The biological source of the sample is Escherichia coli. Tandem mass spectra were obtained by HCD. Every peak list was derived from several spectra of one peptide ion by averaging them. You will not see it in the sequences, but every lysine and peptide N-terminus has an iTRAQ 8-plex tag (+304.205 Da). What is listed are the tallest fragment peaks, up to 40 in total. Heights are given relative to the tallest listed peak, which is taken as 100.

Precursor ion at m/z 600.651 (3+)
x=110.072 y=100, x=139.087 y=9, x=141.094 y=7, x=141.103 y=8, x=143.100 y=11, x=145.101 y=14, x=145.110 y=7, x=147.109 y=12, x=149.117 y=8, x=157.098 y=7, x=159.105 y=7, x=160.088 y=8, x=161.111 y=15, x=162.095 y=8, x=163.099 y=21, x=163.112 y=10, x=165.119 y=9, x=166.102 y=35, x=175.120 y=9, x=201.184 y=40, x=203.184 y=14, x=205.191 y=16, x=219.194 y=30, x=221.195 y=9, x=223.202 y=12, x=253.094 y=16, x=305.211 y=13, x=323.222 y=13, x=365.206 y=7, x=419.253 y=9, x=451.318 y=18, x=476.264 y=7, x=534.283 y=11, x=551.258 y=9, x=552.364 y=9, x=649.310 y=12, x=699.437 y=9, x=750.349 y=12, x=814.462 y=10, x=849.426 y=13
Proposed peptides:
- NN(deam)DTVHDFTK, 95%
- N(deam)NDTVHDFTK, 5%
Modifications: deamidation on N2
Calculated mass: 1798.9311 Da
Explained intensity: 37%
Bond coverage: 8 of 9
Protein match: Cytosol non-specific dipeptidase (pepD, P15288)
Protein positions: 84-93
Order not fixed by the main ion series: T4-V5
Peak identities for the leading candidate: imm(H) at 110.07, y1 at 451.32, b5 at 849.43, tag ion at 305.21, b3 at 649.31, b2 at 534.28, y4 at 814.46, b1 at 419.25, b7 2+ at 551.26, y3 at 699.44, y2 at 552.36, y5 2+ at 476.26